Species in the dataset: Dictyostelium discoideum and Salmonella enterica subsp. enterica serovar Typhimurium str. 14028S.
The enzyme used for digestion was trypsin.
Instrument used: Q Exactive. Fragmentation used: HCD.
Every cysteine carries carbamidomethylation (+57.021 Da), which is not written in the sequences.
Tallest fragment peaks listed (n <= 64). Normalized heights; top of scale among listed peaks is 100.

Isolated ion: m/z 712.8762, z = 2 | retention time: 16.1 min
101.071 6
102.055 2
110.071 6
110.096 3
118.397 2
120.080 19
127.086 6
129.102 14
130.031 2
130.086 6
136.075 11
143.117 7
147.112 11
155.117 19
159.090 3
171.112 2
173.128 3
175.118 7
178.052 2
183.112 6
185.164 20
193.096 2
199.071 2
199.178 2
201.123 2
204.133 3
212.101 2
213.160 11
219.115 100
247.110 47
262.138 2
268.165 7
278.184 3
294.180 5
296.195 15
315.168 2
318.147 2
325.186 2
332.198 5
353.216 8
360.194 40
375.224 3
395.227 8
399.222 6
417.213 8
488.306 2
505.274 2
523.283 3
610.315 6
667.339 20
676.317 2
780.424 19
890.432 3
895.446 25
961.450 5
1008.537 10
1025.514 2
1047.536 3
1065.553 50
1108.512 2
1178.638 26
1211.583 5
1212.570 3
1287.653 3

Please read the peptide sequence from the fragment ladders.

A precursor at m/z 712.8762 with charge 2+ means a neutral mass of 1423.738 Da.

Start at 19.018 (water plus a proton) and follow the y series from the C-terminus:
y1 147.112: +128.094 = K
y2 294.180: +147.068 = F
y3 395.227: +101.047 = T
y4 523.283: +128.056 = Q
y5 610.315: +87.032 = S
y6 667.339: +57.024 = G
y7 780.424: +113.085 = L/I
y8 895.446: +115.022 = D
y9 1008.537: +113.091 = L/I
y10 1065.553: +57.016 = G
y11 1178.638: +113.085 = L/I
Last y -> MH+ (whole peptide): 246.11 = a gap that may be M(+15.99) + V (this step gives no order)

b-ion ladder, read starting at the N-terminus, from a single proton (1.007):
b2 247.110: +246.103 = a gap that may be M(+15.99) + V (this step gives no order)
b3 360.194: +113.084 = L/I
b4 417.213: +57.019 = G

Reading, N- to C-terminus: [246.103]LGLDLGSQTFK (unresolved stretches are given as masses). Read L as L or I.

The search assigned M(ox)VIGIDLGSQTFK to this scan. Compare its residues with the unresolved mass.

246.103: M(ox)V, 246.104 by calculation
Calculated mass 1423.738 Da; observed 1423.738 Da.

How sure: 99%
Marked peaks: {"219.12": "a2", "1065.55": "y10", "247.11": "b2", "360.19": "b3", "1178.64": "y11", "895.45": "y8", "667.34": "y6", "185.16": "internal VI-CO", "120.08": "imm(F)", "780.42": "y7", "296.20": "b3-CH4SO", "129.10": "y1-H2O", "147.11": "y1", "213.16": "internal VI", "1008.54": "y9", "417.21": "b4", "353.22": "b4-CH4SO", "395.23": "y3", "143.12": "internal IG-CO", "183.11": "b2-CH4SO", "130.09": "y1-NH3", "101.07": "imm(Q)", "610.32": "y5", "399.22": "internal IGID", "332.20": "a3", "294.18": "y2", "523.28": "y4", "1047.54": "y10-H2O", "171.11": "internal IG", "505.27": "y4-H2O"}